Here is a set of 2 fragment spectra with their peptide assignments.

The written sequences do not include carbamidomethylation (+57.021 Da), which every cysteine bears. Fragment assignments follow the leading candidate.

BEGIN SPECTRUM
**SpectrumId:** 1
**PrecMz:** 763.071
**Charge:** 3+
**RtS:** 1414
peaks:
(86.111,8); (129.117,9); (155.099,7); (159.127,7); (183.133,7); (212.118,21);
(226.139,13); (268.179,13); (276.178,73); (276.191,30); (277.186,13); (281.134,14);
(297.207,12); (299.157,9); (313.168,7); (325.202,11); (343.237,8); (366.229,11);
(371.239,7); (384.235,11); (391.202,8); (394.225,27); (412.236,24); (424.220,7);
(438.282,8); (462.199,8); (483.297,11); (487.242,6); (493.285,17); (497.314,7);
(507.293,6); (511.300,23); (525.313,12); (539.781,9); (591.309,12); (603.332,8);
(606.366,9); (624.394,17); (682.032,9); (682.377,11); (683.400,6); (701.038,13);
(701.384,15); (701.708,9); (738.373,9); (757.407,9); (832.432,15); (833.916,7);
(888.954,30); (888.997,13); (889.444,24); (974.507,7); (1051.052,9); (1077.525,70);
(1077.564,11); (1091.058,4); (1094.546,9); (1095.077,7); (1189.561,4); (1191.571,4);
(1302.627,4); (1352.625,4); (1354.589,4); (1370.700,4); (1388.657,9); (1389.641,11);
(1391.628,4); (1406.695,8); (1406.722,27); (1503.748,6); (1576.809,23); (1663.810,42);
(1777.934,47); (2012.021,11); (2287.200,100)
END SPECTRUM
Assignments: 391.202 = y3 +DTR; 591.309 = y5 +TV; 738.373 = y6 +F; 1077.525 = y9 +PNQ; 603.332 = y10^2 +K; 1406.695 = y12 +SN; 1576.809 = y14 +GL; 1663.810 = y15 +S; 832.432 = y15^2; 888.954 = y16^2 +I; 682.032 = y19^3 +PGL; 1051.052 = y20^2 +G; 701.038 = y20^3; 1094.546 = y21^2 +S; 511.300 = b6; 624.394 = b7 +I; 2012.021 = b20; 1302.627 = y11-17; 1388.657 = y12-18; 1389.641 = y12-17; 493.285 = b6-18; 606.366 = b7-18; 483.297 = a6; 757.407 = precursor-17^3; 2287.200 = precursor; 129.117 = immonium R; 682.377 = y19^3 iso1; 701.384 = y20^3 iso1; 701.708 = y20^3 iso2; 889.444 = y16^2 iso1
Sequence: VSGPGLISGLSNKPNQFTVDTR - 0.99
Chemical formula: C99H163N29O33 | Monoisotopic mass: 2286.1968 Da | Share of listed intensity explained: 50% | Backbone bonds with an ion: 13 of 21 | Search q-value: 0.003

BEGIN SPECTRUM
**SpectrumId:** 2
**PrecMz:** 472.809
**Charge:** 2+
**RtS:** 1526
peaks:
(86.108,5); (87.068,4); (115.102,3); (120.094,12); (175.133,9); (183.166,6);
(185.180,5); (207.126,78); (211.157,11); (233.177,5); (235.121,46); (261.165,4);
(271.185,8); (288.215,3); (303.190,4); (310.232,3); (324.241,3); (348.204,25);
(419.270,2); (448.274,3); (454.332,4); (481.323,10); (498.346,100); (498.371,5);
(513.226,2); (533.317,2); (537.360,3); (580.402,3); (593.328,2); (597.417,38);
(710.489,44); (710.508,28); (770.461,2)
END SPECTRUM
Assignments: 288.215 = y2 +IR; 498.346 = y4 +PI; 597.417 = y5 +V; 710.489 = y6 +L; 348.204 = b3 +SFL; 770.461 = b7; 271.185 = y2-17; 481.323 = y4-17; 580.402 = y5-17; 261.165 = int(FL)
Sequence: SFLVPIIR - 0.85 or something else - 0.15
Chemical formula: C46H77N11O10 | Monoisotopic mass: 943.5855 Da | Share of listed intensity explained: 49% | Backbone bonds with an ion: 5 of 7 | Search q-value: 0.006

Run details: Organism of origin: Schistosoma haematobium. First in-depth proteomic characterisation of Schistosoma haematobium extracts that interact with the host: adult excretory/secretory products, adult tegument, egg excretory/secretory products and soluble egg antigens. Adult ES, tegument and egg ES were fractionated by OFFGEL electrophoresis into 24 fractions per replicate, while soluble egg antigen samples were digested in solution; numbers of replicates differ between extracts. The sample was digested using trypsin. Measured on TripleTOF 5600.